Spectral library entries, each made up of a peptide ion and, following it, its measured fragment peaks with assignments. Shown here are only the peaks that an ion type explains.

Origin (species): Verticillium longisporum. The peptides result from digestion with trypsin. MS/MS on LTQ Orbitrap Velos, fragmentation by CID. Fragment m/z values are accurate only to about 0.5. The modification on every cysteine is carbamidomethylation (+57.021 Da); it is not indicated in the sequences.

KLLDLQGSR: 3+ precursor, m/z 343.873
[175.29, 10] (y1)
[224.16, 16] (y4(2+) or b2-H2O)
[242.22, 13] (b2)
[244.29, 12] (y2-H2O)
[280.83, 11] (y5(2+))
[319.30, 100] (y3)
[347.35, 10] (b6-H2O(2+))
[355.30, 5] (b3)
[356.16, 54] (b6(2+))
[447.40, 14] (y4)
[470.32, 37] (b4)
[583.32, 18] (b5)
Reliability: high